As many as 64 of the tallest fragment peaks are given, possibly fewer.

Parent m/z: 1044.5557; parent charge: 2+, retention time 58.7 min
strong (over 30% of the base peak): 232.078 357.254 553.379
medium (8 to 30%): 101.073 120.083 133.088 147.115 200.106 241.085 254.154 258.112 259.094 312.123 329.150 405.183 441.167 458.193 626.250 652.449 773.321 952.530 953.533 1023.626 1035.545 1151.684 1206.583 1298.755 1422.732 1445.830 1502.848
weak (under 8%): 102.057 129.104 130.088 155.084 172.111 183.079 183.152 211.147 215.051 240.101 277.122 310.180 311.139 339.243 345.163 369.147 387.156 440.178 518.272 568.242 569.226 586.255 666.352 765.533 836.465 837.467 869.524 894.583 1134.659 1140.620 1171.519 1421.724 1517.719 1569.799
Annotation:
- y1, 147.12
- y3, 357.25
- y5, 553.38
- y6, 652.45
- y7, 765.53
- y8, 894.58
- y9, 1023.63
- y10, 1151.68
- y11, 1298.76
- y12, 1445.83
- y13, 1502.85
- b2, 200.11
- b3, 329.15
- b4, 458.19
- b5, 586.26
- y1-H2O, 129.10
- y1-NH3, 130.09
- y3-H2O, 339.24
- y10-NH3, 1134.66
- b2-NH3, 183.08
- b3-H2O, 311.14
- b3-NH3, 312.12
- b4-NH3, 441.17
- b5-H2O, 568.24
- b5-NH3, 569.23
- b6-NH3, 626.25
- b7-NH3, 773.32
- b13-H2O, 1517.72
- a1, 101.07
- a2, 172.11
- parent-H2O^2, 1035.55
- int. PL-CO, 183.15
- int. PL, 211.15
- int. EQ-H2O, 240.10
- int. EE-H2O, 241.09
- int. EQ, 258.11
- int. EE, 259.09
- int. EEQ-H2O, 369.15
- int. EEQ, 387.16
- immonium E, 102.06
- immonium F, 120.08
Top candidate: QAEEQGFFQEEIVPVPLK (confident)
Chemical formula: C96H146N22O30; Calculated monoisotopic mass: 2087.0575 Da; Matched intensity: 73%; Cleavages seen: 14 of 17; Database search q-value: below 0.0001; Protein match: acetyl-CoA C-acetyltransferase (CKN69_05815, A0A7Z8G5I1); Position in protein: 188-205; Taxon: Carnobacterium divergens; Residues whose order the peaks leave open: Q1-A2, P14-V15, P16-L17
Likely interfering peptide: FEQLFGNGNELGLNIEYK (2+), giving b2 277.12, y2 310.18, b3 405.18, b4 518.27, y5 666.35, y7 836.47

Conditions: Recorded for this sample: material: bacterial cells; medium: meat simulation medium; time: exponential growth phase. enzyme=trypsin. Which instrument and fragmentation? Q Exactive HF-X and HCD.